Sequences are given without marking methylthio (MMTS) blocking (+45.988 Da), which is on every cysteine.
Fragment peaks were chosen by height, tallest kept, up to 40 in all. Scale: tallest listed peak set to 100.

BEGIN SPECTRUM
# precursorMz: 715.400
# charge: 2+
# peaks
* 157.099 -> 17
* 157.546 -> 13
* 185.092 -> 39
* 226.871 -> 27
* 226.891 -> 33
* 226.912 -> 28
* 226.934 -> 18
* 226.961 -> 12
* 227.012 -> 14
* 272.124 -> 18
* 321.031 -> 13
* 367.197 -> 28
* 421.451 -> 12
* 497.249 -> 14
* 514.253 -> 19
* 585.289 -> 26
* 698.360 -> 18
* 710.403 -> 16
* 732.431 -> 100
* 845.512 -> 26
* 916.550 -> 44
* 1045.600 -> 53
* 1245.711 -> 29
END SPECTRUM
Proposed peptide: PSSIEAIPFVIEK
Certainty: 99%
Mods: none
Chemical formula: C67H108N14O20
Calculated mass: 1428.7864 Da
Backbone bonds with an ion: 6 of 12
Taxon: Homo sapiens
Precursor neutral mass: 1428.785 Da
Residues the ladder does not order: P1-S2, P8-K13
Annotation: 157.10 -> a2, 185.09 -> b2, 272.12 -> b3, 367.20 -> b4-H2O, 514.25 -> b5, 585.29 -> b6, 732.43 -> y6, 845.51 -> y7, 916.55 -> y8, 1045.60 -> y9, 1245.71 -> y11

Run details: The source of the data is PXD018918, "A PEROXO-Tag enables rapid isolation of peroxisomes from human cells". The sample analysed here came from Homo sapiens. Sample details: strain: HEK293T; material: peroxisome immunoprecipitate; extract: anti-HA immunoprecipitation (PEROXO-IP); pool: Control-PEROXO and HA-PEROXO cells combined, high pH fractionated. The peptides result from digestion with trypsin. Tandem mass spectra were obtained on Q Exactive HF-X.